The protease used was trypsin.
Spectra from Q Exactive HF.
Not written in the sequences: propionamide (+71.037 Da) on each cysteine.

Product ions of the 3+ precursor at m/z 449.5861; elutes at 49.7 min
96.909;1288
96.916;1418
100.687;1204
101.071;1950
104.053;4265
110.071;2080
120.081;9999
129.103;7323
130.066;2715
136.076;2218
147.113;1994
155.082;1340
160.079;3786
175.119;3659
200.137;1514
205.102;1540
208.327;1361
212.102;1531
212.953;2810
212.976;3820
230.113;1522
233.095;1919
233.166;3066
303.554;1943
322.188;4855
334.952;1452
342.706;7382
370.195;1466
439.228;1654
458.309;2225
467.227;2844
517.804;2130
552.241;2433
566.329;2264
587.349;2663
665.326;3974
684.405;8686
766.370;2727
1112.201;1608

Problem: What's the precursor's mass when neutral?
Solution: The value is 1345.736 Da, the product of (m/z − 1.00728) and 3.

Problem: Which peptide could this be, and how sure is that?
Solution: GSAPPGPVPEGLIR
Probability correct: 99%

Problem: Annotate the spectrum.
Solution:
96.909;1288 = unknown
96.916;1418 = unknown
100.687;1204 = unknown
101.071;1950 = unknown
104.053;4265 = unknown
110.071;2080 = unknown
120.081;9999 = unknown
129.103;7323 = unknown
130.066;2715 = unknown
136.076;2218 = unknown
147.113;1994 = unknown
155.082;1340 = unknown
160.079;3786 = unknown
175.119;3659 = y1
200.137;1514 = unknown
205.102;1540 = unknown
208.327;1361 = unknown
212.102;1531 = unknown
212.953;2810 = unknown
212.976;3820 = unknown
230.113;1522 = unknown
233.095;1919 = unknown
233.166;3066 = unknown
303.554;1943 = unknown
322.188;4855 = unknown
334.952;1452 = unknown
342.706;7382 = y6++
370.195;1466 = unknown
439.228;1654 = a6
458.309;2225 = y4
467.227;2844 = b6
517.804;2130 = y10++
552.241;2433 = unknown
566.329;2264 = y11++
587.349;2663 = y5
665.326;3974 = unknown
684.405;8686 = y6
766.370;2727 = unknown
1112.201;1608 = unknown

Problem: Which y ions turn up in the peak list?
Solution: y1, y4, y5, y6, y10 and y11.

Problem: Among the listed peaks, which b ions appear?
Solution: b6.

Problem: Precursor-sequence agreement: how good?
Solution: Theory gives m/z 449.5857; the error is then +0.8 ppm.